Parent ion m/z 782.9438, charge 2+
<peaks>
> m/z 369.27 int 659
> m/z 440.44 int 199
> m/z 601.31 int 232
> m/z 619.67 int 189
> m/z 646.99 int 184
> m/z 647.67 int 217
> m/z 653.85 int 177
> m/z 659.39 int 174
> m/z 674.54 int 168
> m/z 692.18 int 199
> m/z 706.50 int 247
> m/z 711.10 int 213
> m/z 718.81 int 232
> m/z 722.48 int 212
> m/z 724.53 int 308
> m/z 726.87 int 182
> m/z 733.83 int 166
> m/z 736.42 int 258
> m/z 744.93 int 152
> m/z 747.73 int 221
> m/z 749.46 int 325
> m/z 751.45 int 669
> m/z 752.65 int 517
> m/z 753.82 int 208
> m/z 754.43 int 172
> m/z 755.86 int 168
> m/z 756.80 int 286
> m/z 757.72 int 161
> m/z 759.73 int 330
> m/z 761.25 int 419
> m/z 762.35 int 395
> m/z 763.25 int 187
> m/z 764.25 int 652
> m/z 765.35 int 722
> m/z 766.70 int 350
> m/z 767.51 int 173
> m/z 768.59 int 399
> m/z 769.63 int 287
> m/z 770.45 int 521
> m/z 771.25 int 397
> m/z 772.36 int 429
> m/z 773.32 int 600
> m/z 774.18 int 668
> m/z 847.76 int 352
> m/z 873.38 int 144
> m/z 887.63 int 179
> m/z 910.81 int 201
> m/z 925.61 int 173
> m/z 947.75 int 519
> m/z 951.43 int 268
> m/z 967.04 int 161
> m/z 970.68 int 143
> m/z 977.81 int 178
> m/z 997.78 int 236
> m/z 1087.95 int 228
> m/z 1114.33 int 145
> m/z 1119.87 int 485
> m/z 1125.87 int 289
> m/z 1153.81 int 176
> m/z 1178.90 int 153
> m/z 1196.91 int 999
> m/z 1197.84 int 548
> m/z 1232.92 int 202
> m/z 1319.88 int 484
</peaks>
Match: AIAGVGVSSAAAVAAPPR
Reliability: fairly confident
Calculated monoisotopic mass: 1563.8733 Da
Precursor error: -0.2 ppm
Share of listed intensity explained: 23%
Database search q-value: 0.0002
Observed mass: 1563.873 Da
Peaks accounted for: 369.27 -> y3; 440.44 -> y4; 724.53 -> b9-H2O; 747.73 -> y17++; 774.18 -> precursor-H2O++; 910.81 -> y10; 997.78 -> y11; 1125.87 -> b14; 1153.81 -> y13; 1178.90 -> b15-H2O; 1196.91 -> b15; 1197.84 -> b15 isotope

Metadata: Organism of origin: Selaginella moellendorffii. Co-fractionation mass spectrometry of a native protein extract from the spike moss Selaginella moellendorffii to discover conserved protein complexes. One extract from green tissue was separated by size exclusion chromatography and by a triple-column ion exchange series, and each fraction was analysed by LC-MS/MS. Experimental condition: run type: fraction series; material: green tissue; extract: native protein extract, size exclusion chromatography; fraction: SEC fraction 12. The sample was digested using trypsin. The spectra were recorded on Orbitrap Fusion Lumos. Fragment masses are of low resolution, good to about 0.5 m/z.